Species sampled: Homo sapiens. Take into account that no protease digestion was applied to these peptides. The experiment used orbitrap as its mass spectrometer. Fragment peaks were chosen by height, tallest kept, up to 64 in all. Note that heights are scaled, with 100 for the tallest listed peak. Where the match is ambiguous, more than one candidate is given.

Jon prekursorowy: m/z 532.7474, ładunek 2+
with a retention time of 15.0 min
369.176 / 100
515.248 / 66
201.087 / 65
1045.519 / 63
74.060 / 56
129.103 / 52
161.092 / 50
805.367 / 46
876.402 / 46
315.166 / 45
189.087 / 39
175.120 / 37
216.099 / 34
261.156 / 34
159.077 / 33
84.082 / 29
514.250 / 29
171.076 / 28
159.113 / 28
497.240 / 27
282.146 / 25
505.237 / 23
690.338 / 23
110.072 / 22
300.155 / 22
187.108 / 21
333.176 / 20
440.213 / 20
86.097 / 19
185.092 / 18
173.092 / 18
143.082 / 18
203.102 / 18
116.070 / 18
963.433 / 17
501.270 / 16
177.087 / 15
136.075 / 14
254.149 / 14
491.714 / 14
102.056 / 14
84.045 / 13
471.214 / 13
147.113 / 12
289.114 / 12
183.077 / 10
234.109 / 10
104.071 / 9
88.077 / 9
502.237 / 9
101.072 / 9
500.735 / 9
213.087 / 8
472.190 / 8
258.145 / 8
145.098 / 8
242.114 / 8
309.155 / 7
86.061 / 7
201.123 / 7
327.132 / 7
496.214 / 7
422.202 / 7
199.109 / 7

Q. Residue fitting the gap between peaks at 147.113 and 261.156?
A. The match is asparagine (N): gap 114.043, residue mass 114.043.

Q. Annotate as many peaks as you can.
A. 147.113 y1 +K | 261.156 y2 +N | 690.338 y6 | 805.367 y7 +D | 876.402 y8 +A | 963.433 y9 +S | 189.087 b2 +TS | 129.103 y1-H2O | 171.076 b2-H2O | 242.114 b3-H2O | 74.060 a1 | 161.092 a2 | 84.045 imm. E-H2O | 84.082 imm. K-NH3 | 102.056 imm. E

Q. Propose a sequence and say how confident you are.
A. TSADENSVNK (prob. 99%)

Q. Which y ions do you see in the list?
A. y1, y2, y6, y7, y8 and y9.

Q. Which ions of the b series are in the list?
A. b2.